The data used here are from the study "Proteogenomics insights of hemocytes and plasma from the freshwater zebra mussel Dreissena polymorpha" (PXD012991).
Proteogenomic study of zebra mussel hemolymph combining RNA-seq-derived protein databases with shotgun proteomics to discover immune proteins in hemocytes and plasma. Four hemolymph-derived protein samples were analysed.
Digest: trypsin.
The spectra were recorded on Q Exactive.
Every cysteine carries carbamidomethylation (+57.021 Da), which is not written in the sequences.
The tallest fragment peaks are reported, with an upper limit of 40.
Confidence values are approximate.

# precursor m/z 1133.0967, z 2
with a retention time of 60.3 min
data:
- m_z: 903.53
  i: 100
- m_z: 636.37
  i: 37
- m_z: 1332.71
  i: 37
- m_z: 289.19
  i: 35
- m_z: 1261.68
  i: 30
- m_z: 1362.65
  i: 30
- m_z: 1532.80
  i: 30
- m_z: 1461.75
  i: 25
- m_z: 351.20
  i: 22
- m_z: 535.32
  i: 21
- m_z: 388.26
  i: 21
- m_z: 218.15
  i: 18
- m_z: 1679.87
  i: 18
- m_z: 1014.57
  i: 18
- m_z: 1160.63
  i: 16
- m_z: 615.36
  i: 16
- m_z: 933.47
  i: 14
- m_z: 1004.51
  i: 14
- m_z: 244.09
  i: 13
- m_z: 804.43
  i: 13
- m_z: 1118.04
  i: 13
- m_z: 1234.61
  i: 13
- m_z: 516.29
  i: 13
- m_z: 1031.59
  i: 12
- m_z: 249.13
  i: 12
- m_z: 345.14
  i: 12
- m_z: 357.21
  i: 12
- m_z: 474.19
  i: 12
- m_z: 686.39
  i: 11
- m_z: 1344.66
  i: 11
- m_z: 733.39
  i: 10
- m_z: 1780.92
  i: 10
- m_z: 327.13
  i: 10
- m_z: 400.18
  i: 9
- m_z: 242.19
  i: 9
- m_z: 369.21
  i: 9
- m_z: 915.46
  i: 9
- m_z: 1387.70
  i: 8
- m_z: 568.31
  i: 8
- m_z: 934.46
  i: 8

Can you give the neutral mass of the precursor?
Result 2264.179 Da; calc: (m/z − 1.00728) × 2.

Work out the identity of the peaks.
y(2) at 218.15 | y(3) at 289.19 | y(4) at 388.26 | y(5) at 535.32 | y(6) at 636.37 | y(9) at 903.53 | y(10) at 1031.59 | y(11) at 1160.63 | y(12) at 1261.68 | y(13) at 1332.71 | y(14) at 1461.75 | y(15) at 1532.80 | y(16) at 1679.87 | y(17) at 1780.92 | b(2) at 242.19 | b(3) at 357.21 | b(6) at 733.39 | b(7) at 804.43 | b(8) at 933.47 | b(9) at 1004.51 | b(12) at 1362.65 | y(10)-NH3 at 1014.57 | b(5)-H2O at 568.31 | b(8)-H2O at 915.46 | b(12)-H2O at 1344.66 | internal-DQ at 244.09 | internal-TF at 249.13 | internal-DQT-H2O at 327.13 | internal-DQT at 345.14 | internal-PGIT at 369.21 | internal-PGITF at 516.29 | internal-PGITFV at 615.36

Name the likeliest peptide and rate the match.
IKDQTFAEATEQPGITFVAAK
Estimated probability: 99%
Also possible: none close